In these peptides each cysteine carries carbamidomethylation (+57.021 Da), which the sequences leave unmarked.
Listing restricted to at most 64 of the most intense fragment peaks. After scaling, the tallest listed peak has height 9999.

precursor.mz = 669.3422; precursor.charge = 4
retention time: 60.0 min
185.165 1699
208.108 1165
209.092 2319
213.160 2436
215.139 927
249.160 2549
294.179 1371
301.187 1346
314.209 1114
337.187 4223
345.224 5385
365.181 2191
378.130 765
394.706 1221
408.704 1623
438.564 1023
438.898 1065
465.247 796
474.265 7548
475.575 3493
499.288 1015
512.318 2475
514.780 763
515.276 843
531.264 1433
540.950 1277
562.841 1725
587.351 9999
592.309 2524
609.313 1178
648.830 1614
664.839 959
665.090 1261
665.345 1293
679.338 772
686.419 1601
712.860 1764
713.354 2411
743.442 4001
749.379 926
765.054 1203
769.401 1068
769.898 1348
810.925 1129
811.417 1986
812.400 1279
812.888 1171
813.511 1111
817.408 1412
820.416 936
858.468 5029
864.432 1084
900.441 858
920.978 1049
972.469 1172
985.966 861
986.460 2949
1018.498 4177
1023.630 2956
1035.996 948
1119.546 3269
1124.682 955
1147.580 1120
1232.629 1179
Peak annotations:
- 345.22: y(3) +GIR
- 474.27: y(4) +E
- 587.35: y(5) +L
- 294.18: y(5) 2+
- 686.42: y(6) +V
- 743.44: y(7) +G
- 858.47: y(8) +N(deam)
- 1018.50: y(9) +C
- 1119.55: y(10) +T
- 1232.63: y(11) +L
- 749.38: y(13) 2+ +HQ
- 864.43: y(15) 2+ +VM
- 920.98: y(16) 2+ +L
- 765.05: y(20) 3+
- 208.11: b(2)-H2O
- 209.09: b(2)-NH3
- 365.18: b(4)-NH3
- 592.31: b(6)-H2O
- 679.34: b(7)-H2O
- 408.70: b(8)-H2O 2+
- 465.25: b(9)-H2O 2+
- 514.78: b(10)-H2O 2+
- 515.28: b(10)-NH3 2+
- 648.83: b(12)-H2O 2+
- 712.86: b(13)-H2O 2+
- 713.35: b(13)-NH3 2+
- 769.40: b(14)-H2O 2+
- 769.90: b(14)-NH3 2+
- 820.42: b(15)-NH3 2+
- 985.97: b(18)-H2O 2+
- 986.46: b(18)-NH3 2+
- 1036.00: b(19)-NH3 2+
- 664.84: p-H2O 4+
- 665.09: p-NH3 4+
- 185.17: internal VI-CO
- 213.16: internal VI
- 215.14: internal LT
- 665.35: p-NH3 4+ M+1
ID: QPGVIDSHLVMHQLTCN(deam)GVLEGIR 0.99
Molecular formula: C114H188N34O36S2 | Calculated monoisotopic mass: 2673.3367 Da | Mass error: +1.1 ppm | Cleavages seen: 13 of 23 | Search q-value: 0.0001 | Source protein: Myosin heavy chain, muscle (PSYICH_LOCUS1747, A0A9P0CBR1) | Residues: 679-702 | Measured neutral mass: 2673.340 Da | Residues whose order the peaks leave open: Q1-V4, I5-H8, V10-M11, H12-Q13, G22-R24

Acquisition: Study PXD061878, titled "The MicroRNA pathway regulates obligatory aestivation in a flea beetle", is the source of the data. The biological material was derived from Psylliodes chrysocephalus. The sample: material: whole body, adult females (pool of 4). The protein sample was treated with trypsin for digestion. Spectra from Q Exactive, fragmentation method HCD.